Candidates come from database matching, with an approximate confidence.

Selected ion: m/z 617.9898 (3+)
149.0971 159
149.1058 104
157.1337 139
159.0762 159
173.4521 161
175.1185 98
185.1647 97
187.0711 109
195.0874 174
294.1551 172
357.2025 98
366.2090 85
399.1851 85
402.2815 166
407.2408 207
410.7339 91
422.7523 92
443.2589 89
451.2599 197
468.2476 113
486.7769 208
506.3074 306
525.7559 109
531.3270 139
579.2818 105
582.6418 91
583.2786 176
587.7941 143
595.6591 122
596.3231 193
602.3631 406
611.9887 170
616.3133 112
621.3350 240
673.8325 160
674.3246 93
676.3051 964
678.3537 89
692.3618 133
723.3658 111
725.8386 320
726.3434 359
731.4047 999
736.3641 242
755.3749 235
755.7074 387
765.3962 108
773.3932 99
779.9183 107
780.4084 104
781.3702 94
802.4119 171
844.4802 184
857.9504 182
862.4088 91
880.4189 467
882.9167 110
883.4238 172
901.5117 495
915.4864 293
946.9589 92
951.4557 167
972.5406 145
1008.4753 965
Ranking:
1. HGVLVDGSDAGIEAEVRK (confidence 0.99)
Mass error: -0.6 ppm; Matched intensity: 60%; Protein match: Uroporphyrinogen decarboxylase family protein (WMQ36_08130, A0ABV1D3G2); Residues whose order the peaks leave open: V16-K18
Fragment assignments:
149.0971 159 none
149.1058 104 none
157.1337 139 none
159.0762 159 int. DA-CO
173.4521 161 none
175.1185 98 none
185.1647 97 none
187.0711 109 int. DA
195.0874 174 b2
294.1551 172 b3
357.2025 98 y6-H2O^2
366.2090 85 y6^2
399.1851 85 none
402.2815 166 y3
407.2408 207 b4
410.7339 91 none
422.7523 92 y7^2
443.2589 89 none
451.2599 197 y8^2
468.2476 113 none
486.7769 208 y9^2
506.3074 306 b5
525.7559 109 none
531.3270 139 y4
579.2818 105 none
582.6418 91 none
583.2786 176 none
587.7941 143 none
595.6591 122 none
596.3231 193 none
602.3631 406 y5
611.9887 170 precursor-H2O^3
616.3133 112 y12^2
621.3350 240 b6
673.8325 160 y13^2
674.3246 93 none
676.3051 964 none
678.3537 89 b7
692.3618 133 none
723.3658 111 y14^2
725.8386 320 b15^2
726.3434 359 b15^2 iso1
731.4047 999 y6
736.3641 242 none
755.3749 235 none
755.7074 387 none
765.3962 108 b8
773.3932 99 none
779.9183 107 y15^2
780.4084 104 none
781.3702 94 none
802.4119 171 none
844.4802 184 y7
857.9504 182 y17^2
862.4088 91 b9-H2O
880.4189 467 b9
882.9167 110 none
883.4238 172 none
901.5117 495 y8
915.4864 293 none
946.9589 92 none
951.4557 167 b10
972.5406 145 y9
1008.4753 965 b11

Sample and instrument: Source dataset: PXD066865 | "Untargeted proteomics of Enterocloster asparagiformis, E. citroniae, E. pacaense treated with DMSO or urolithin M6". Sample conditions: material: cell lysate; treatment: vehicle (DMSO); time: 4 h. The peptides come from proteins digested with trypsin. Instrument for these spectra: Orbitrap Fusion.